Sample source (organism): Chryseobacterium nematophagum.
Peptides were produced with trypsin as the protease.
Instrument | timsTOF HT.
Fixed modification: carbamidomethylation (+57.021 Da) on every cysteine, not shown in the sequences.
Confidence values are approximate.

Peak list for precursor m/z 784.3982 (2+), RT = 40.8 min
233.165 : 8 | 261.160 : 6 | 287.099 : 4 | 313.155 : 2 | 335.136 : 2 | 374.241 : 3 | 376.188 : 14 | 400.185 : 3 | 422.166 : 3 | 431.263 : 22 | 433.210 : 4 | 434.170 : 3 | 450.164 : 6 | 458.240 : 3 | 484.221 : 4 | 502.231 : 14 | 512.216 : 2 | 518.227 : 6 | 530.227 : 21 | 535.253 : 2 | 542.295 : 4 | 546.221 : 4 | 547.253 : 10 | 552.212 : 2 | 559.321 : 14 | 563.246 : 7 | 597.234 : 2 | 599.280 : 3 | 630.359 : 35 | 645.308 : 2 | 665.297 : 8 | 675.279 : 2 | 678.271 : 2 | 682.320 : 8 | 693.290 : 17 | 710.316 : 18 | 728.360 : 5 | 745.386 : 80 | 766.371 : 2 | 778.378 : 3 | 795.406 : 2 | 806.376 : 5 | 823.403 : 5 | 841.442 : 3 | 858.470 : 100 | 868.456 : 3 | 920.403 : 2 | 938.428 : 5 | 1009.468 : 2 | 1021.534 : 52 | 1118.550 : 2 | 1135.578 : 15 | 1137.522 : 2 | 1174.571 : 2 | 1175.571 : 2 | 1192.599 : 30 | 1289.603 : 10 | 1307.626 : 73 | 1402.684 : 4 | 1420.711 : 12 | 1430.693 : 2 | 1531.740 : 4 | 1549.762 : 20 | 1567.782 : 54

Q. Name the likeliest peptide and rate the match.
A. FLDGNYLDAQGNIK (0.99)

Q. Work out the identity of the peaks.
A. 858.470 [y8] | 745.386 [y7] | 1307.626 [y12] | 1567.782 [prec] | 1021.534 [y9] | 630.359 [y6] | 1192.599 [y11] | 431.263 [y4] | 530.227 [b5-NH3] | 710.316 [b6] | 693.290 [b6-NH3] | 1135.578 [y10] | 559.321 [y5] | 376.188 [b3] | 1420.711 [y13] | 547.253 [b5] | 233.165 [a2] | 682.320 [a6] | 261.160 [b2] | 450.164 [int DGNY] | 823.403 [b7] | 806.376 [b7-NH3] | 938.428 [b8] | 728.360 [y7-NH3] | 287.099 [int DGN] | 542.295 [y5-NH3] | 433.210 [b4] | 374.241 [y3] | 841.442 [y8-NH3] | 400.185 [int LDGN] | 1175.571 [y11-NH3] | 1009.468 [b9] | 1137.522 [b10] | 645.308 [y12-H2O²⁺] | 1118.550 [y10-NH3] | 335.136 [int GNY] | 795.406 [a7]

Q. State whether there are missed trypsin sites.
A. There are none.

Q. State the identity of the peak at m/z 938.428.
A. The signal at m/z 938.428 corresponds to b8, namely the first 8 residues (FLDGNYLD), charge 1+.

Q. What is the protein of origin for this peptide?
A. Uncharacterized protein (D1632_15750, A0A3M7LAF3), residues 47 to 60 (not unique: other genes encoding it, 1).

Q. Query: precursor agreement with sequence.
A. +8.9 ppm, based on a calculated m/z of 784.3912.